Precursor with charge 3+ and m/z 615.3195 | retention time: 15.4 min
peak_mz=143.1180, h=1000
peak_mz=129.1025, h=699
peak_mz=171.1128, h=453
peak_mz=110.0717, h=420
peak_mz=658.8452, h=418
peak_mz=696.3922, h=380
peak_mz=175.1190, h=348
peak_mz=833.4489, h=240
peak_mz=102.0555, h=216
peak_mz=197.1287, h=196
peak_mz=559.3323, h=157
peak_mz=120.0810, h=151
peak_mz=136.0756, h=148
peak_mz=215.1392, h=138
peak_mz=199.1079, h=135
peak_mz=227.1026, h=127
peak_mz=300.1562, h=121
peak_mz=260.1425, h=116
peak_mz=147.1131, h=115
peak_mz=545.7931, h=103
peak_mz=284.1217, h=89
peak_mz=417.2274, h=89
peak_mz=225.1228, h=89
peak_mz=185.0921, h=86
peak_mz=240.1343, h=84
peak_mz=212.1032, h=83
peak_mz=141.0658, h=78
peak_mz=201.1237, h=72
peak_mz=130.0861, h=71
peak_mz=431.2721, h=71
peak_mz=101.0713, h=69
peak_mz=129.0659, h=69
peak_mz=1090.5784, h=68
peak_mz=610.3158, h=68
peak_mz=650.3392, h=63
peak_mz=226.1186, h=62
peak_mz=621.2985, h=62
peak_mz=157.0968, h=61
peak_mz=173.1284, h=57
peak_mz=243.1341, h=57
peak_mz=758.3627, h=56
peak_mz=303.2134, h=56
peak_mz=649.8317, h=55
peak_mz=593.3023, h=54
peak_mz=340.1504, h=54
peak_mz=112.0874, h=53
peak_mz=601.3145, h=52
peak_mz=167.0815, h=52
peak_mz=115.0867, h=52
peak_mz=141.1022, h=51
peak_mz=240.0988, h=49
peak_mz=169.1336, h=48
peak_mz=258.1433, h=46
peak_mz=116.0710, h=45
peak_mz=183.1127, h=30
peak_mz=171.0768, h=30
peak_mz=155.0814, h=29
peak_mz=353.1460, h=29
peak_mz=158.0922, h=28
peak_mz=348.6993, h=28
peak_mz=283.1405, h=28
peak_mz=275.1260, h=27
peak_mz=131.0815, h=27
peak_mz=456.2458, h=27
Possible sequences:
#1 GLELDPEGSLHHQQKR, probability 99%
Chemical formula: C78H126N26O26
Precursor error: +1.6 ppm
Explained intensity: 68%
From protein: Integrin alpha-5 (ITGA5, P08648)
Position in protein: 879-894
Organism: Homo sapiens
Order taken from the database: G1-L2, L4-D5, G8-L10
Marked peaks:
101.0713: imm. Q
102.0555: imm. E
110.0717: imm. H
112.0874: imm. R-NH3
143.1180: a2
158.0922: y1-NH3
171.1128: b2
173.1284: internal-SL-CO
175.1190: y1
183.1127: internal-SL-H2O
199.1079: internal-PE-CO
201.1237: internal-SL
215.1392: internal-LE-CO
225.1228: internal-LE-H2O
227.1026: internal-PE
240.1343: internal-GSL-H2O
243.1341: internal-LE
258.1433: internal-GSL
275.1260: internal-HH
284.1217: internal-PEG
300.1562: b3
303.2134: y2
348.6993: y5++
417.2274: y6++
431.2721: y3
545.7931: y9++
559.3323: y4
601.3145: y10-H2O++
610.3158: y10++
621.2985: internal-PEGSLH
649.8317: y11-H2O++
650.3392: y11-NH3++
658.8452: y11++
696.3922: y5
833.4489: y6
1090.5784: y9

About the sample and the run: Sample organism: Homo sapiens. Recorded for this sample: strain: HUVEC (primary human umbilical vein endothelial cells); material: endothelial cells; treatment: interleukin 1-beta; extract: cytoplasmic fraction; method: Q Exactive, data-dependent acquisition, label-free. Cleavage enzyme: trypsin. The fragmentation method was HCD.